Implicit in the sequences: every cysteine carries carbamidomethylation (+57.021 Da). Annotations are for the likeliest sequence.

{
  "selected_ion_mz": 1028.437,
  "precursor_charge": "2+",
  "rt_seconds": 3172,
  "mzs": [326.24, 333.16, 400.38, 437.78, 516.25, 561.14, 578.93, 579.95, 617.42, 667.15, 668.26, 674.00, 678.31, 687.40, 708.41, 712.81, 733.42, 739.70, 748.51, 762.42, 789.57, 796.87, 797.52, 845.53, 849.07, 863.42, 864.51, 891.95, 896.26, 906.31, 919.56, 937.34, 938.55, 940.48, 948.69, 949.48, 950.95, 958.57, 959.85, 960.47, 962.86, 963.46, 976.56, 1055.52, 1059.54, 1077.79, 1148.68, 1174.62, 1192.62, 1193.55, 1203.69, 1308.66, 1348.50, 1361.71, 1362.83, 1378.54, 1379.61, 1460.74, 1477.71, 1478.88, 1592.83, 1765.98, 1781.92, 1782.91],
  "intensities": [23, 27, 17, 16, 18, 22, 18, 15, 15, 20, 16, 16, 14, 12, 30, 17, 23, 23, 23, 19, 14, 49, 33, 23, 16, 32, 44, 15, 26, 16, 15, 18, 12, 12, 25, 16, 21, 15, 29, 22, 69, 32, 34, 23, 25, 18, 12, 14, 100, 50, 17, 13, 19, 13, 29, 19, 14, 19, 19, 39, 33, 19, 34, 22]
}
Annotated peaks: 678.31 = y6 | 864.51 = y7 | 1308.66 = y11 | 1781.92 = y15 | 748.51 = b6 | 863.42 = b7 | 976.56 = b8 | 1192.62 = b10 | 1477.71 = b12 | 1592.83 = b13 | 796.87 = b13(2+) | 962.86 = b16(2+) | 845.53 = b7-H2O | 958.57 = b8-H2O | 1059.54 = b9-H2O | 1174.62 = b10-H2O | 1361.71 = b11-NH3 | 1460.74 = b12-NH3 | 1782.91 = y15+i
Peptide candidates:
1) HHCQGKDLTDWVDGCDL (confidence 0.99)
Mods: only the fixed ones | Elemental formula: C85H126N26O30S2 | Calculated monoisotopic mass: 2054.8575 Da | Intensity explained: 39% | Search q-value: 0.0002 | Order taken from the database: C3-K6, T9-D10, G14-D16

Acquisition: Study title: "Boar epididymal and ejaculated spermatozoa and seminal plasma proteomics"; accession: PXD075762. Biological source: Sus scrofa domesticus. The sample: strain: Pietrain; material: epididymal spermatozoa; health: mature fertile; fraction: gel band 18; extract: SDS extraction, SDS-PAGE in-gel tryptic digest. Digestion enzyme: trypsin. Fragmentation by CID; spectra measured on LTQ Orbitrap Velos. Fragment m/z values are accurate only to about 0.5.